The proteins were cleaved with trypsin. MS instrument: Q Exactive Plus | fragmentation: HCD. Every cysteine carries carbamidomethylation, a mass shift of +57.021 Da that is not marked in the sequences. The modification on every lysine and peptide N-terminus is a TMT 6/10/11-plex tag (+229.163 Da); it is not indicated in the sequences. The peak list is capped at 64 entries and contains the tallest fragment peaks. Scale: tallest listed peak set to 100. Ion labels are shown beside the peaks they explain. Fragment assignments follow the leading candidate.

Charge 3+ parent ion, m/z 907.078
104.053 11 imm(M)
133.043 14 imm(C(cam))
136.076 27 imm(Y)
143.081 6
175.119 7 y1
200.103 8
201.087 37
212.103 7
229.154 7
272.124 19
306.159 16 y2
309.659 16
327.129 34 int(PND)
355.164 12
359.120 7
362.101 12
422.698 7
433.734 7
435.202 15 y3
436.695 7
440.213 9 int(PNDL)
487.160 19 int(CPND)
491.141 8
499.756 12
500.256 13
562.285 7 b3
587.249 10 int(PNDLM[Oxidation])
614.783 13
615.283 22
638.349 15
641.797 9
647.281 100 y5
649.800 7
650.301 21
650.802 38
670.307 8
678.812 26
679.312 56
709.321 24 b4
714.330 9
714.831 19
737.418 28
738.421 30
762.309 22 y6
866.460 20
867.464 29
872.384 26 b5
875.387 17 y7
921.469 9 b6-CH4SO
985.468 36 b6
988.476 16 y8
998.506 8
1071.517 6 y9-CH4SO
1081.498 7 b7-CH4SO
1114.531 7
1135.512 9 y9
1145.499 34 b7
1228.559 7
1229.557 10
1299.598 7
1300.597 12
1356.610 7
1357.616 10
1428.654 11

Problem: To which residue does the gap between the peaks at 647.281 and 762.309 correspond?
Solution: The spacing of 115.028 matches aspartate (D), whose residue mass is 115.027.

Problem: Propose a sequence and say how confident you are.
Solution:
1. TACM[Oxidation]YICPNDLM[Oxidation]ILDPDEMR, secure

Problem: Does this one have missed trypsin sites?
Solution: None.

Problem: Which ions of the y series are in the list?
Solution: y1, y2, y3, y5, y6, y7, y8 and y9.

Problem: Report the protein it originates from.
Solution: Adenylyl-sulfate reductase subunit beta (aprB, A0A6P1ZM66), residues 19 to 38.

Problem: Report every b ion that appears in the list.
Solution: b3, b4, b5, b6 and b7.